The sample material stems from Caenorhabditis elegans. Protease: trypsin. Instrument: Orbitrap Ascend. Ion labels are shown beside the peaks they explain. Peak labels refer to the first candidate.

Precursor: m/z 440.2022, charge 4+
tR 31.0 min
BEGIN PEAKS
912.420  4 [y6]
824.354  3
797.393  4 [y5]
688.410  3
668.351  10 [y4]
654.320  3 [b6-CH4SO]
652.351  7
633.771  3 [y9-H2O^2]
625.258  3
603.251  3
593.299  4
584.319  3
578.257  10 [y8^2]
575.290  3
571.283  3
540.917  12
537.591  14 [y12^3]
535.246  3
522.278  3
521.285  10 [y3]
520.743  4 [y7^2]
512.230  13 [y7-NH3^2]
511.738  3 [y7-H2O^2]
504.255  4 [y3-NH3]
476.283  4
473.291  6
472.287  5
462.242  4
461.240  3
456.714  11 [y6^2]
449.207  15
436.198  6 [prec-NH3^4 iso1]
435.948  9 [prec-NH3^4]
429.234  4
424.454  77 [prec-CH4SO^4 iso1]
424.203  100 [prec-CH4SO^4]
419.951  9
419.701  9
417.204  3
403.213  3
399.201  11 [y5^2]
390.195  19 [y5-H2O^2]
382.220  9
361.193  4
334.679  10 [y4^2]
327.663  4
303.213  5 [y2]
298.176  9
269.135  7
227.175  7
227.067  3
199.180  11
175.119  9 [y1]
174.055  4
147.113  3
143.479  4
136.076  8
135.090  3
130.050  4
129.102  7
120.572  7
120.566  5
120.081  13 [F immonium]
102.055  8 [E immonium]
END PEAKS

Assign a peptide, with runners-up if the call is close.
* M[Oxidation]GRIEDQDEFW[Dioxidation]KR (90%)